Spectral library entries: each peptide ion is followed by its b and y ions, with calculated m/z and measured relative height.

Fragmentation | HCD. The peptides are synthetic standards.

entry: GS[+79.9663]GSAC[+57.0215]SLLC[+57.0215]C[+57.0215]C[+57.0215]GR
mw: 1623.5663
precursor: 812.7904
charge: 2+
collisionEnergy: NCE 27
msms:
  175.1190: 60  # y1+
  232.1404: 100  # y2+
  369.0806: 20  # b4+
  392.1711: 130  # y3+
  552.2017: 350  # y4+
  593.2352: 70  # y9++
  628.7538: 60  # y10++
  700.7805: 30  # y12++
  712.2324: 999  # y5+
  825.3164: 939  # y6+
  938.4005: 360  # y7+
  1025.4325: 629  # y8+
  1185.4631: 500  # y9+
  1256.5002: 150  # y10+
  1343.5323: 40  # y11+

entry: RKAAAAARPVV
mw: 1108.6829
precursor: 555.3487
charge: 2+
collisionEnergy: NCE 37
msms:
  217.1547: 50  # y2+
  314.2074: 320  # y3+
  377.7321: 90  # y8++
  398.7487: 999  # b8++
  427.2776: 60  # b4+
  447.2750: 40  # b9++
  470.3085: 50  # y4+
  477.2982: 90  # y10++
  496.8092: 260  # b10++
  498.3147: 80  # b5+
  541.3456: 70  # y5+
  569.3518: 70  # b6+
  612.3828: 200  # y6+
  640.3889: 210  # b7+
  683.4199: 100  # y7+
  754.4570: 340  # y8+
  796.4901: 60  # b8+
  825.4941: 460  # y9+
  953.5891: 380  # y10+

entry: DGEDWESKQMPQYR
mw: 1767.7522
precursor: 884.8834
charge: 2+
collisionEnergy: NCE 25
msms:
  563.2936: 856  # y4+
  676.8244: 714  # y10++
  694.3341: 428  # y5+
  732.2471: 143  # b6+
  734.3379: 285  # y11++
  822.3927: 428  # y6+
  827.3699: 999  # y13++
  950.4877: 143  # y7+
  1037.5197: 571  # y8+
  1075.4327: 285  # b9+
  1166.5623: 285  # y9+
  1206.4731: 285  # b10+

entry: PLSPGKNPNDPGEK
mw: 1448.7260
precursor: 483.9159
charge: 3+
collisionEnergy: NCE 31
msms:
  147.1128: 50  # y1+
  211.1441: 280  # b2+
  276.1554: 20  # y2+
  298.1761: 170  # b3+
  333.1768: 40  # y3+
  378.6798: 100  # y7++
  430.2296: 999  # y4+
  452.2504: 10  # b5+
  499.7487: 10  # y9++
  510.7591: 50  # b10++
  528.2595: 30  # y10++
  545.2566: 30  # y5+
  576.7858: 300  # y11++
  580.3453: 30  # b6+
  620.3018: 340  # y12++
  659.2995: 30  # y6+
  676.8439: 60  # y13++
  694.3882: 10  # b7+
  756.3522: 230  # y7+
  870.3952: 90  # y8+
  1055.5116: 30  # y10+